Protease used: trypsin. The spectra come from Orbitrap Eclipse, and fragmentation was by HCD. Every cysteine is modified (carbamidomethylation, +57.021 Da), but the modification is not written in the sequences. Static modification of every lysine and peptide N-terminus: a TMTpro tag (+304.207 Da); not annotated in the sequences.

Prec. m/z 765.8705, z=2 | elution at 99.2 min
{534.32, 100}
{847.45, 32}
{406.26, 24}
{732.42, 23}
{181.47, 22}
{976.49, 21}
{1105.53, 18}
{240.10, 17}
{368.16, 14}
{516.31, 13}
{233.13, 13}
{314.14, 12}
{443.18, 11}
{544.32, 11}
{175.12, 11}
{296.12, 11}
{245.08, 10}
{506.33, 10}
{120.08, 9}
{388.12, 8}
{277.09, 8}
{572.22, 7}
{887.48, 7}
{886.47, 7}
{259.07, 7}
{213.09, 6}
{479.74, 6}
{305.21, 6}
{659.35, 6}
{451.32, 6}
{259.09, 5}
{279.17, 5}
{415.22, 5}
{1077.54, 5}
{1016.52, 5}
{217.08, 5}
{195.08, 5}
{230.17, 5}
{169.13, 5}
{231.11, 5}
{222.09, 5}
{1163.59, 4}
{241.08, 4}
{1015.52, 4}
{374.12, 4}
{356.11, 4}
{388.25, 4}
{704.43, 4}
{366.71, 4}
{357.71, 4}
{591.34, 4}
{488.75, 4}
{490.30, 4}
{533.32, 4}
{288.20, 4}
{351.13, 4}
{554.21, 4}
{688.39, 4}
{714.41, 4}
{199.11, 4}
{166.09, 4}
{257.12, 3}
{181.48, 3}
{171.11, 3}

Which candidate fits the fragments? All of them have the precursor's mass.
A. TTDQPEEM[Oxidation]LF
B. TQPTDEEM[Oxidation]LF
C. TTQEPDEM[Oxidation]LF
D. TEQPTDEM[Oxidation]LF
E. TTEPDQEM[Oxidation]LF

Chosen: B (TQPTDEEM[Oxidation]LF). Matched b and y ion counts: 6 for A, 8 for B, 5 for C, 5 for D and 5 for E.

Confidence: very high, 99%
Peaks accounted for:
imm F: 120.08
y1: 166.09
internal PT-CO: 171.11
internal PT: 199.11
internal TD: 217.08
internal EE-H2O: 241.08
internal DE: 245.08
internal EM[Oxidation]-H2O: 259.07
internal EE: 259.09
internal EM[Oxidation]: 277.09
y2: 279.17
internal PTD-H2O: 296.12
tag ion: 305.21
internal PTD: 314.14
internal DEE-H2O: 356.11
internal DEE: 374.12
b1: 406.26
internal PTDE: 443.18
a2: 506.33
b2-H2O: 516.31
b2: 534.32
internal PTDEE: 572.22
a4: 704.43
b4-H2O: 714.41
b4: 732.42
b5: 847.45
b6: 976.49
a7: 1077.54
b7: 1105.53